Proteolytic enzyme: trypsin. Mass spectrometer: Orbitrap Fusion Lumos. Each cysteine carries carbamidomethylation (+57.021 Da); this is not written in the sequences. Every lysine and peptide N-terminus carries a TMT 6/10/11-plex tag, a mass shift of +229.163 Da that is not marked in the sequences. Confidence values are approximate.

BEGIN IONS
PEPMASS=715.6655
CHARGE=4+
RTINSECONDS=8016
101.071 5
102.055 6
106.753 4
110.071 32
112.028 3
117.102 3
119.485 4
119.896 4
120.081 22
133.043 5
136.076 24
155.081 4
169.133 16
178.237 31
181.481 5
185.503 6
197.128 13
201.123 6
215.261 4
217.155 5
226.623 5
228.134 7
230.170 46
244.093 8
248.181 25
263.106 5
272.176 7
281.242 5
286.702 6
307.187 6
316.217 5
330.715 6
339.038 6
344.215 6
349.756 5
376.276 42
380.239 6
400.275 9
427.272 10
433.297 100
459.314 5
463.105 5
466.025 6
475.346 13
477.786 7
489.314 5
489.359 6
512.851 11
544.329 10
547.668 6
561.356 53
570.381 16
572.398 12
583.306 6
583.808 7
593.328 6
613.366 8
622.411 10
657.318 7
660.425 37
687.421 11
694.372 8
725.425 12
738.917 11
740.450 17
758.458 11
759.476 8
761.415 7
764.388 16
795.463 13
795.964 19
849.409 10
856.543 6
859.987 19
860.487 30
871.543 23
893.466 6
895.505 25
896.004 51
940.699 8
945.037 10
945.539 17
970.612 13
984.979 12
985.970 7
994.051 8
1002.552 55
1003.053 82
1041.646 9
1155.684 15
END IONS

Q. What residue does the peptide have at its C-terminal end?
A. Lysine (K).

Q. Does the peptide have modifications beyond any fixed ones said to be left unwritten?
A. The answer is no.

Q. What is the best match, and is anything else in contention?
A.
1. NITLSLVANPSHLEAVDPVVQGK (98%)

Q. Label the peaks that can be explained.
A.
| m/z | ion |
|---|---|
| 376.276 | y1 +K |
| 433.297 | y2 +G |
| 217.155 | y2^2 |
| 561.356 | y3 +Q |
| 660.425 | y4 +V |
| 330.715 | y4^2 |
| 856.543 | y6 +PV |
| 344.215 | b1 +N |
| 758.458 | b5 |
| 871.543 | b6 +L |
| 970.612 | b7 +V |
| 1041.646 | b8 +A |
| 1155.684 | b9 +N |
| 738.917 | b12^2 +PSH |
| 795.463 | b13^2 +L |
| 859.987 | b14^2 +E |
| 895.505 | b15^2 +A |
| 945.037 | b16^2 +V |
| 1002.552 | b17^2 +D |
| 544.329 | y3-NH3 |
| 740.450 | b5-H2O |
| 316.217 | a1 |
| 169.133 | internal-PV-CO |
| 197.128 | internal-PV |
| 201.123 | internal-LS |
| 228.134 | internal-VQ |
| 101.071 | Imm-Q |
| 102.055 | Imm-E |
| 110.071 | Imm-H |
| 230.170 | tag ion |
| 795.964 | b13^2+i |
| 860.487 | b14^2+i |
| 896.004 | b15^2+i |
| 945.539 | b16^2+i |
| 1003.053 | b17^2+i |

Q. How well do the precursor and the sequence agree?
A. Error in ppm: +2.0 (calculated m/z 715.6641).

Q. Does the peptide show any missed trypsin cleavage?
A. There are none.

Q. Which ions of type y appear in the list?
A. y1, y2, y3, y4 and y6.